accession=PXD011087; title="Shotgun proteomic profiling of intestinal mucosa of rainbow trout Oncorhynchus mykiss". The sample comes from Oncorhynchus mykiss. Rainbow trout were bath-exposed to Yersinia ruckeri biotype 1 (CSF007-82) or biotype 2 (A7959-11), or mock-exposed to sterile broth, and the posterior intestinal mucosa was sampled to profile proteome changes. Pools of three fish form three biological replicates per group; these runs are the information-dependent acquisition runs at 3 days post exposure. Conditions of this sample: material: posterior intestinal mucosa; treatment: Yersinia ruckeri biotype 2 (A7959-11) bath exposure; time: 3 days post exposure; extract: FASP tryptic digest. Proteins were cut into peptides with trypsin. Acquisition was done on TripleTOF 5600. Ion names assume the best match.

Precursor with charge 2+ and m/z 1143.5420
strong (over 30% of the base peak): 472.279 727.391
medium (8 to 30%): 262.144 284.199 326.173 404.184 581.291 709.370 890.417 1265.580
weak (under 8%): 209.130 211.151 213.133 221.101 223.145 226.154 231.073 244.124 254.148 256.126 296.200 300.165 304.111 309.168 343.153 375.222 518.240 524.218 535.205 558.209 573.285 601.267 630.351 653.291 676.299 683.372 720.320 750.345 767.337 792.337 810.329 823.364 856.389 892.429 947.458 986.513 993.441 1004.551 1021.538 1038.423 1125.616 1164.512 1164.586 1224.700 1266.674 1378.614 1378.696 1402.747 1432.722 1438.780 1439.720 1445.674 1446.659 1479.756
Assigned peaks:
ion	m/z
y2 +DK	262.14
y3 +L	375.22
y4 +P	472.28
y6 +GT	630.35
y7 +P	727.39
y12	1265.58
b3 +LGI	284.20
b7	750.35
y10-H2O	986.51
y19-NH3++	993.44
b9-H2O	890.42
b14-H2O	1378.61
int PLD	326.17
int PGTPLD	581.29
Peptide call: LGIYGDMGTLTC[Carbamidomethyl]GGYPGTPLDK
Estimated probability: 0.90
Modifications: carbamidomethylation on C12
Molecular formula: C100H156N24O33S2
Theoretical neutral mass: 2285.0708 Da
Error: -0.6 ppm
Explained intensity: 50%
Cleavages seen: 8 of 21
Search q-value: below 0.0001
Neutral mass: 2285.069 Da